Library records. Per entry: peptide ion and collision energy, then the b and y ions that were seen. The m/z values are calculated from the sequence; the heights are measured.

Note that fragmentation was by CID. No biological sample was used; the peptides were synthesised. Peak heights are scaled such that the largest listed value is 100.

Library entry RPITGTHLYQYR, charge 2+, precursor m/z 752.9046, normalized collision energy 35
254.161 2 b2+
338.182 6 y2+
367.245 3 b3+
382.214 16 b7++
438.756 25 b8++
440.227 5 y6++
466.241 8 y3+
519.262 3 y8++
520.288 22 b9++
525.314 5 b5+
569.786 17 y9++
584.317 57 b10++
626.362 11 b6+
629.304 13 y4+
665.849 32 b11++
674.854 48 y11++
742.388 8 y5+
763.421 17 b7+
876.505 33 b8+
879.447 19 y6+
980.495 10 y7+
1037.516 19 y8+
1039.568 27 b9+
1138.564 24 y9+
1167.627 17 b10+
1251.648 14 y10+
1330.690 35 b11+
1348.701 100 y11+

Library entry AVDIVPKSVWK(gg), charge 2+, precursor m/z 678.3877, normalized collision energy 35
261.156 8 y1+
286.140 12 b3+
399.224 31 b4+
429.745 3 y6++
447.235 11 y2+
479.279 2 y7++
498.292 26 b5+
535.821 2 y8++
546.303 2 y3+
593.335 8 y9++
595.345 2 b6+
633.336 2 y4+
761.430 1 y5+
810.472 2 b8+
858.483 100 y6+
909.540 8 b9+
957.552 18 y7+
1070.636 2 y8+
1095.620 10 b10+
1185.663 4 y9+

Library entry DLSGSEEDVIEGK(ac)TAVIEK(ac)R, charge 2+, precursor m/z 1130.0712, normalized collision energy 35
345.224 11 y2+
460.204 1 b5+
474.267 38 y3+
587.351 75 y4+
589.246 2 b6+
686.420 39 y5+
701.323 2 b13++
713.917 1 y12++
718.289 5 b7+
757.457 35 y6+
771.430 1 y13++
833.316 8 b8+
835.952 1 y14++
836.899 1 b16++
858.504 73 y7+
900.473 2 y15++
932.384 31 b9+
943.989 2 y16++
957.963 2 b18++
972.500 5 y17++
1016.016 9 y18++
1028.610 19 y8+
1043.015 3 b19++
1045.468 34 b10+
1072.558 3 y19++
1085.631 89 y9+
1174.511 26 b11+
1214.674 100 y10+
1231.532 7 b12+
1327.758 66 y11+
1401.638 35 b13+
1426.826 13 y12+
1502.686 17 b14+
1541.853 13 y13+
1573.723 15 b15+
1670.896 7 y14+
1672.791 49 b16+
1785.875 31 b17+
1799.938 2 y15+
1914.918 6 b18+

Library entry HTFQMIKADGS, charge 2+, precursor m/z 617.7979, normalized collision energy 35
239.114 28 b2+
278.098 3 y3+
295.661 1 y6++
323.144 2 b5++
349.135 6 y4+
361.181 2 y7++
379.686 5 b6++
386.182 6 b3+
425.210 7 y8++
443.734 7 b7++
477.230 37 y5+
479.252 19 b8++
498.745 4 y9++
514.241 16 b4+
536.766 100 b9++
549.268 5 y10++
565.277 42 b10++
590.314 50 y6+
645.281 20 b5+
721.355 17 y7+
758.365 58 b6+
849.413 14 y8+
886.460 20 b7+
957.497 4 b8+
996.482 67 y9+
1072.524 2 b9+
1097.530 29 y10+

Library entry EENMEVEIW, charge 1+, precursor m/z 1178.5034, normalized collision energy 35
504.176 2 b4+
633.218 6 b5+
732.287 14 b6+
861.329 28 b7+
974.414 100 b8+

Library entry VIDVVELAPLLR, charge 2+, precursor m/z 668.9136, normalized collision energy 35
213.160 2 b2+
328.187 6 b3+
427.255 10 b4+
498.340 100 y4+
526.324 11 b5+
562.837 1 y10++
569.377 48 y5+
655.366 11 b6+
682.461 18 y6+
768.450 31 b7+
811.504 32 y7+
839.487 63 b8+
910.572 21 y8+
1009.640 3 y9+
1124.667 8 y10+
1162.708 3 b11+

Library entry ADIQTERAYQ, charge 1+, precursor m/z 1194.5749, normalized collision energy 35
537.278 5 y4+
814.405 5 b7+
885.442 2 b8+
1008.511 100 y8+
1048.506 7 b9+

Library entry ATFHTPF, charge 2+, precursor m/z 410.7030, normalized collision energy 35
166.086 8 y1+
173.092 38 b2+
263.139 29 y2+
324.661 2 y5++
328.164 22 b6++
364.187 14 y3+
375.184 32 y6++
457.219 8 b4+
501.246 8 y4+
558.267 23 b5+
648.314 100 y5+
655.320 3 b6+
749.362 11 y6+

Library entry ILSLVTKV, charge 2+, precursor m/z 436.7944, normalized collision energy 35
227.175 50 b2+
246.181 6 y2+
314.207 12 b3+
323.710 4 y6++
347.229 12 y3+
378.255 76 b7++
380.252 5 y7++
427.292 18 b4+
446.297 18 y4+
526.360 11 b5+
559.381 11 y5+
627.408 8 b6+
646.413 100 y6+
755.503 26 b7+
759.497 6 y7+

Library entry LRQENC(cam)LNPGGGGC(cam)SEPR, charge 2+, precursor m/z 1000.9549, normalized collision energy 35
438.685 1 y9++
488.246 4 y4+
527.294 12 b4+
544.233 2 y11++
641.337 4 b5+
648.277 4 y5+
705.298 5 y6+
737.812 1 y14++
757.335 2 b14++
762.320 5 y7+
800.851 3 b15++
801.367 4 b6+
802.333 1 y15++
819.341 6 y8+
865.373 2 b16++
866.362 2 y16++
876.363 5 y9+
913.899 8 b17++
914.451 5 b7+
944.413 4 y17++
973.416 71 y10+
1028.494 47 b8+
1087.458 17 y11+
1125.547 1 b9+
1182.568 7 b10+
1200.543 11 y12+
1239.590 7 b11+
1296.611 5 b12+
1353.633 3 b13+
1360.573 9 y13+
1474.616 22 y14+
1513.663 5 b14+
1600.695 5 b15+
1603.659 5 y15+
1729.738 100 b16+
1731.717 11 y16+
1826.791 4 b17+

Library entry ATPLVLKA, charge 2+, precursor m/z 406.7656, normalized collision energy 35
173.092 14 b2+
218.150 2 y2+
320.723 100 y6++
331.234 1 y3+
362.242 39 b7++
371.247 1 y7++
383.229 3 b4+
430.302 2 y4+
482.297 2 b5+
595.381 6 b6+
640.439 38 y6+
723.476 8 b7+

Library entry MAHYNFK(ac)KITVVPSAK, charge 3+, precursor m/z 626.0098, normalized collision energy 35
340.144 19 b3+
402.235 37 y4+
407.755 6 y8++
467.716 3 b7++
471.803 16 y9++
501.303 28 y5+
503.207 9 b4+
531.763 16 b8++
556.856 9 y10++
588.305 84 b9++
600.372 69 y6+
617.250 47 b5+
630.390 3 y11++
638.829 19 b10++
687.411 25 y12++
688.363 16 b11++
701.419 100 y7+
737.897 16 b12++
764.318 12 b6+
768.943 94 y13++
814.503 56 y8+
829.940 6 b14++
837.472 53 y14++
865.458 12 b15++
872.991 22 y15++
934.424 59 b7+
942.598 12 y9+
1062.519 12 b8+

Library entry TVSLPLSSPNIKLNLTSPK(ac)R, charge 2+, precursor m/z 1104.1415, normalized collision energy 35
401.239 1 b4+
442.277 13 y3+
498.292 2 b5+
529.309 15 y4+
611.376 2 b6+
630.357 15 y5+
663.399 4 y11++
698.408 1 b7+
711.925 6 y12++
743.441 13 y6+
755.441 7 y13++
785.440 3 b8+
798.957 14 y14++
839.991 4 b16++
855.499 3 y15++
857.484 30 y7+
882.493 2 b9+
883.507 2 b17++
904.025 99 y16++
932.033 2 b18++
960.568 35 y17++
970.568 36 y8+
996.536 4 b10+
1004.083 73 y18++
1017.086 1 b19++
1053.618 5 y19++
1098.663 12 y9+
1109.620 2 b11+
1211.747 7 y10+
1237.715 2 b12+
1325.790 5 y11+
1350.799 9 b13+
1422.843 100 y12+
1464.842 5 b14+
1509.875 40 y13+
1577.926 5 b15+
1596.907 31 y14+
1678.974 4 b16+
1709.991 7 y15+
1766.006 4 b17+
1807.044 49 y16+

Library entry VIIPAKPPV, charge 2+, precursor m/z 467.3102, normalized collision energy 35
213.160 36 b2+
304.692 14 y6++
312.192 1 y3+
326.244 45 b3+
361.234 51 y7++
608.377 100 y6+
721.461 15 y7+